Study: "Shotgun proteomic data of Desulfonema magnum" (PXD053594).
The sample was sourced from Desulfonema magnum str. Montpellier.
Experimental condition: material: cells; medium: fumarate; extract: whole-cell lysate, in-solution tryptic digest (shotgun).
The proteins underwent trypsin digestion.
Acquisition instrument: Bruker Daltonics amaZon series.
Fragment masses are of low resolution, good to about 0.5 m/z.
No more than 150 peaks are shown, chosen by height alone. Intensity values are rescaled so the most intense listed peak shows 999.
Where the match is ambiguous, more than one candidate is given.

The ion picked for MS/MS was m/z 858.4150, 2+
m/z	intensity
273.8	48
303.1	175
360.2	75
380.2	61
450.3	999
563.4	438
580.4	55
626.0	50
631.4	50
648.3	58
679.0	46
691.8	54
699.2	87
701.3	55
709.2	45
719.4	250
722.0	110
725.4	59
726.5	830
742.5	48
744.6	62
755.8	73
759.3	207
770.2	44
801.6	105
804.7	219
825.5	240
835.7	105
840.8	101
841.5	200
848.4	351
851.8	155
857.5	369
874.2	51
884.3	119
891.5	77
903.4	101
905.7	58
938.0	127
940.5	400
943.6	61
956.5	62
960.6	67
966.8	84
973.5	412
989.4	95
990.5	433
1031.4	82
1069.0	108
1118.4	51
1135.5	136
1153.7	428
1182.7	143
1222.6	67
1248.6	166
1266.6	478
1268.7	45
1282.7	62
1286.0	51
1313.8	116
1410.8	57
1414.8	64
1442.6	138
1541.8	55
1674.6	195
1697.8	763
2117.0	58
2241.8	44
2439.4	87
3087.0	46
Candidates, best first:
1) IC[+57.0215]EMNQDVYIFQR (secure, 99%)
Mods: carbamidomethylation on C2; Theoretical neutral mass: 1714.7807 Da; Share of listed intensity explained: 54%; Bond coverage: 11 of 12; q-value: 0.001; Protein: Phospholipase domain-containing protein (dnm_021300, A0A975GLT6); Protein positions: 131-143; Organism: Desulfonema magnum; Measured neutral mass: 1714.815 Da; Order taken from the database: I1-C2
Explained peaks: 303.1 y2; 450.3 y3; 563.4 y4; 631.4 b5-NH3; 648.3 b5; 722.0 y11²⁺; 726.5 y5; 759.3 b6-NH3; 825.5 y6; 874.2 b7-NH3; 891.5 b7; 940.5 y7; 973.5 b8-NH3; 990.5 b8; 1135.5 b9-H2O; 1153.7 b9; 1182.7 y9; 1248.6 b10-H2O; 1266.6 b10; 1313.8 y10; 1442.6 y11; 1541.8 b12